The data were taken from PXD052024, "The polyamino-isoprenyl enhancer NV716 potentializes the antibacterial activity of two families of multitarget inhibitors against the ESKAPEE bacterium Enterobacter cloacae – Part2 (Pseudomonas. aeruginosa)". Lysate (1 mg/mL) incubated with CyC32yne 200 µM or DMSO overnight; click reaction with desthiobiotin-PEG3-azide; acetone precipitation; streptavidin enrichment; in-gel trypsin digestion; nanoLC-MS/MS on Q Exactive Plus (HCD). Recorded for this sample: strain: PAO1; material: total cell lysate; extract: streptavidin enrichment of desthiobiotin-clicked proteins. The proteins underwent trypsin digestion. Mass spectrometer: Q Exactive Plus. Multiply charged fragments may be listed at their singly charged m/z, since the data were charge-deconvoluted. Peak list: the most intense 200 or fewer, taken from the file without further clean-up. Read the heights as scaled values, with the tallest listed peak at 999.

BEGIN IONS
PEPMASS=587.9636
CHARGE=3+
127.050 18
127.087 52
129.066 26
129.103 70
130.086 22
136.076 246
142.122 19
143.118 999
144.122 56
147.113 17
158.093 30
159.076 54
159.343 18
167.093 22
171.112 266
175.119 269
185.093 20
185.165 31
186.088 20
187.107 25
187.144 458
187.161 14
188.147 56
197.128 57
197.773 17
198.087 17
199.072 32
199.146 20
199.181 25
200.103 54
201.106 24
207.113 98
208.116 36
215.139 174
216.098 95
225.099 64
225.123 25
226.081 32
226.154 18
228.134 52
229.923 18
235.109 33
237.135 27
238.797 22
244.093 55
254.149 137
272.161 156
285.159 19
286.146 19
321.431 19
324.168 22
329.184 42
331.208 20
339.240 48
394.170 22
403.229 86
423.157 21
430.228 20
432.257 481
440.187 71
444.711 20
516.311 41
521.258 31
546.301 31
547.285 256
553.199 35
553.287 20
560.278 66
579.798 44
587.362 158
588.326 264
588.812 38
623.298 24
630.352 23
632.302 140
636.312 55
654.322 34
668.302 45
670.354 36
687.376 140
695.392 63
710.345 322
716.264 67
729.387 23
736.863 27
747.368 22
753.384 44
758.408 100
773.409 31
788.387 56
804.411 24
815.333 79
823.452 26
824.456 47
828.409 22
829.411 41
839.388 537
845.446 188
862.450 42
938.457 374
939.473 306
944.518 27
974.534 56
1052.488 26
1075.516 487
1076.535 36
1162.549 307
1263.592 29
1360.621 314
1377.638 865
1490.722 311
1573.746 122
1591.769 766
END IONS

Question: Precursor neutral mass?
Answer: The neutral mass is 1760.869 Da, from (m/z − 1.00728) × 3.

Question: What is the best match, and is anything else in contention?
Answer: GITINTSHVEYDSAVR
Confidence in the match: secure

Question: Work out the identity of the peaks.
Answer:
- y1, 175.119
- y4, 432.257
- y5, 547.285
- y6, 710.345
- y7, 839.388
- y8, 938.457
- y9, 1075.516
- y10, 1162.549
- y11, 1263.592
- y11++, 632.302
- y12, 1377.638
- y13, 1490.722
- y14, 1591.769
- b2, 171.112
- b3, 272.161
- y1-NH3, 158.093
- y11-H2O++, 623.298
- y12-NH3, 1360.621
- y13-H2O++, 736.863
- y14-H2O, 1573.746
- b3-H2O, 254.149
- a2, 143.118
- int. SA, 159.076
- int. IT-CO, 187.144
- int. IT-H2O, 197.128
- int. NT-H2O, 198.087
- int. IT, 215.139
- int. NT, 216.098
- int. SH, 225.099
- int. IN, 228.134
- int. HV, 237.135
- int. SHV, 324.168
- int. TIN, 329.184
- int. TINT, 430.228
- int. NTSH, 440.187
- imm. Y, 136.076
- a2 13C, 144.122
- int. IT-CO 13C, 188.147

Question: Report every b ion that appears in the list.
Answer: b2 and b3.